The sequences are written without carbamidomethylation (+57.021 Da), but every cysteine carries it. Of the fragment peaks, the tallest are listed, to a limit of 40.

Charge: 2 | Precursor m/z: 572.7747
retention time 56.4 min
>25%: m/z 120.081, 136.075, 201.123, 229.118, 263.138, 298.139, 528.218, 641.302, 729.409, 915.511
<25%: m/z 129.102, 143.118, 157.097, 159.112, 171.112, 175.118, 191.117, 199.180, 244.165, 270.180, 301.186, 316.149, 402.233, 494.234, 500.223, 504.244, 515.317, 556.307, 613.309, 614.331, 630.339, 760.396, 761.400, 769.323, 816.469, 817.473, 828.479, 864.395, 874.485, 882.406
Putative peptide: FAGDHIPGSPF [weak, 60%]
Annotated peaks: 120.081 (imm(F)) | 191.117 (a2) | 263.138 (y2) | 500.223 (a5) | 504.244 (y5) | 528.218 (b5) | 613.309 (a6) | 641.302 (b6) | 864.395 (b9-H2O) | 882.406 (b9)

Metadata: Sample source (organism): Actinia fragacea. Recorded for this sample: material: nematocysts; extract: SDT buffer protein extract, trypsin digest. Digested with trypsin. The peptides were measured on Q Exactive HF.